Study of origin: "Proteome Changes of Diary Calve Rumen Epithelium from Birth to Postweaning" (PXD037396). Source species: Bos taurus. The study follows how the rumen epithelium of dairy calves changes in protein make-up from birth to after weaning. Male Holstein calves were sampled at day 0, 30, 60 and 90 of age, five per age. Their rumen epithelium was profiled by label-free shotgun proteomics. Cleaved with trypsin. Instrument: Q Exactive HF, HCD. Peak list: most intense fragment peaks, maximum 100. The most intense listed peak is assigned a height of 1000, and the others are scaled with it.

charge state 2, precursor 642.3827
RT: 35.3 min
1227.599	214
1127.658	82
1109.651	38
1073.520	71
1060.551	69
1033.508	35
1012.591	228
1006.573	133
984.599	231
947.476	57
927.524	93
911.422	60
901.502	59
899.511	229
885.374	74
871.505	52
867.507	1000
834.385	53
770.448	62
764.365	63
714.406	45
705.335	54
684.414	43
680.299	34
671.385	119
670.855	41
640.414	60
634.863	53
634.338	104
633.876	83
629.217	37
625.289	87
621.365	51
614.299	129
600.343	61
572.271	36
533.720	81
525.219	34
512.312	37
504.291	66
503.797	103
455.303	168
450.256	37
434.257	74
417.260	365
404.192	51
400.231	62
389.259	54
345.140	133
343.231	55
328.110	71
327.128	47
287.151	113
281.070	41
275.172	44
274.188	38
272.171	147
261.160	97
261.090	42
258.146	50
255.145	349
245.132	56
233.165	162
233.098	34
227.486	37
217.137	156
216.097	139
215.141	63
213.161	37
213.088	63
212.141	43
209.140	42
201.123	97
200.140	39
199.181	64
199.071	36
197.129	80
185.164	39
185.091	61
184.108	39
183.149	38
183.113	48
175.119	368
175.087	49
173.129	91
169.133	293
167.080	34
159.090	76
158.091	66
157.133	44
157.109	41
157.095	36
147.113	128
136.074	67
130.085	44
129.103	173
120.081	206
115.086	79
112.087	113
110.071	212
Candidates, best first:
* LFRPVASQLPR - 99%
Mods: none; Molecular formula: C59H98N18O14; Bond coverage: 8 of 10; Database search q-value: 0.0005; Protein match: Prohibitin 1 (PHB1, Q3T165); Neutral mass: 1282.751 Da; Peptide ends: one end was not made by the enzyme; Order not shown by the fragments: L1-F2, S7-Q8
Fragment annotation: R-NH3 immonium 112.087 | F immonium 120.081 | y1-H2O+ 157.109 | y1-NH3+ 158.091 | internal PV-CO 169.133 | y1+ 175.119 | internal PV 197.129 | internal SQ 216.097 | a2+ 233.165 | y2-NH3+ 255.145 | internal VAS 258.146 | b2+ 261.160 | y2+ 272.171 | a3+ 389.259 | b3-NH3+ 400.231 | b3+ 417.260 | y8++ 434.257 | b8++ 450.256 | y9-NH3++ 503.797 | y9++ 512.312 | y5+ 600.343 | prec-NH3++ 633.876 | y6+ 671.385 | b6+ 684.414 | y7+ 770.448 | y8+ 867.507 | b8+ 899.511 | a9+ 984.599 | y9-NH3+ 1006.573 | b9+ 1012.591 | b10+ 1109.651